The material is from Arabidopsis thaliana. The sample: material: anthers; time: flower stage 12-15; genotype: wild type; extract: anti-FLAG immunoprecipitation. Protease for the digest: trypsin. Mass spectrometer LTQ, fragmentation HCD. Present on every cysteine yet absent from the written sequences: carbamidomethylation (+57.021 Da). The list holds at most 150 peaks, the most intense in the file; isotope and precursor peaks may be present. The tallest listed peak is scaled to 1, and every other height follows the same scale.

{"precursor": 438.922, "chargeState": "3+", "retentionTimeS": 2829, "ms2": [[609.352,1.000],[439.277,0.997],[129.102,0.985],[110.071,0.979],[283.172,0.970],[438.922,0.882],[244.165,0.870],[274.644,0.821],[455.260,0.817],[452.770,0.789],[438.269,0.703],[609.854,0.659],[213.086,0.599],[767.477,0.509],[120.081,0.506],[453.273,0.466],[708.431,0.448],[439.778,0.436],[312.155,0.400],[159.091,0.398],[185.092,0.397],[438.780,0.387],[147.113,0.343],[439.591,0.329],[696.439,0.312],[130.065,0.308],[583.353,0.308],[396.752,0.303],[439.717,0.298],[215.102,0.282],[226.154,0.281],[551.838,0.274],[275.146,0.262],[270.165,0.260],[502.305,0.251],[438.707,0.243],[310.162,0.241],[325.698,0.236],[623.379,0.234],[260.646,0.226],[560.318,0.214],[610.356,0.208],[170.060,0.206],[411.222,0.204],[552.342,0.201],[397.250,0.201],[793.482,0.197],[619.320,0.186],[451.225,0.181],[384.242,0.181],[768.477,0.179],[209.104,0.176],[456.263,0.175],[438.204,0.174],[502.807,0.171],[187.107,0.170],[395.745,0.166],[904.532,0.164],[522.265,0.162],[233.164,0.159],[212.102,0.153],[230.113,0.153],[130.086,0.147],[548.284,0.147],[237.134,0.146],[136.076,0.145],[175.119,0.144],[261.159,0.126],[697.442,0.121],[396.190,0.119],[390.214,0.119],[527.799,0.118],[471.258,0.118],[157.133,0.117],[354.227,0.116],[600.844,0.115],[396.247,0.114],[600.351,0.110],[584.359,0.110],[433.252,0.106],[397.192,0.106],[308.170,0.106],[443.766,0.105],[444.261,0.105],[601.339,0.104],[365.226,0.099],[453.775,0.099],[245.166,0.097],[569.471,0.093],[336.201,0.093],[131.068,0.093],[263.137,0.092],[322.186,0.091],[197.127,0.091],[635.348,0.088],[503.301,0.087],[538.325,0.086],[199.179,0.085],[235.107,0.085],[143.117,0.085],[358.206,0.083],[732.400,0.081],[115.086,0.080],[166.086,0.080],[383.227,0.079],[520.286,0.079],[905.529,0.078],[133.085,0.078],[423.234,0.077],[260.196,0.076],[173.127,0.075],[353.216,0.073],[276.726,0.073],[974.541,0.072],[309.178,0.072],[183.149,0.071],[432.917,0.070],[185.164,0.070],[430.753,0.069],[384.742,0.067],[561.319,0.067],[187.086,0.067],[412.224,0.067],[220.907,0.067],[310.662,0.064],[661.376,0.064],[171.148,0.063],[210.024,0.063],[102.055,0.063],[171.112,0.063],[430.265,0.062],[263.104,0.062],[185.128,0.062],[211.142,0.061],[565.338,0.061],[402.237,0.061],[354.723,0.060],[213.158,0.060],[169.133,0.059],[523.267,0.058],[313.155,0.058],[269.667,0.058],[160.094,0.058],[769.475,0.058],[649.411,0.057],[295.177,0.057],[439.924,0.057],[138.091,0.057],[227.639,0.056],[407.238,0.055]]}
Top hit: PDVVHALKPNPK, probability 99%
Calculated mass: 1313.7456 Da; Backbone bonds with an ion: 11 of 11; Termini: one end was not made by the enzyme
Matched peaks: 147.113 -> y1 | 244.165 -> y2 | 358.206 -> y3 | 455.260 -> y4 | 583.353 -> y5 | 696.439 -> y6 | 767.477 -> y7 | 384.242 -> y7^2+ | 904.532 -> y8 | 452.770 -> y8^2+ | 502.305 -> y9^2+ | 551.838 -> y10^2+ | 609.352 -> y11^2+ | 213.086 -> b2 | 312.155 -> b3 | 411.222 -> b4 | 548.284 -> b5 | 274.644 -> b5^2+ | 619.320 -> b6 | 310.162 -> b6^2+ | 732.400 -> b7 | 430.753 -> b8^2+ | 129.102 -> y1-H2O | 130.086 -> y1-NH3 | 226.154 -> y2-H2O | 444.261 -> y8-NH3^2+ | 600.351 -> y11-H2O^2+ | 600.844 -> y11-NH3^2+ | 185.092 -> a2 | 383.227 -> a4 | 520.286 -> a5 | 432.917 -> precursor-H2O^3+ | 438.922 -> precursor^3+ | 157.133 -> internal-AL-CO | 185.128 -> internal-AL | 187.107 -> internal-DV-CO | 209.104 -> internal-HA | 212.102 -> internal-PN | 215.102 -> internal-DV | 237.134 -> internal-VH | 308.170 -> internal-VHA | 322.186 -> internal-HAL | 336.201 -> internal-VVH | 407.238 -> internal-VVHA | 451.225 -> internal-DVVH | 110.071 -> imm(H) | 245.166 -> y2 isotope | 275.146 -> b5^2+ isotope | 310.662 -> b6^2+ isotope | 313.155 -> b3 isotope | 384.742 -> y7^2+ isotope | 412.224 -> b4 isotope | 433.252 -> precursor-H2O^3+ isotope | 453.273 -> y8^2+ isotope | 453.775 -> y8^2+ 2nd isotope | 456.263 -> y4 isotope | 502.807 -> y9^2+ isotope | 552.342 -> y10^2+ isotope | 584.359 -> y5 isotope | 609.854 -> y11^2+ isotope | 610.356 -> y11^2+ 2nd isotope | 697.442 -> y6 isotope | 768.477 -> y7 isotope | 769.475 -> y7 2nd isotope | 905.529 -> y8 isotope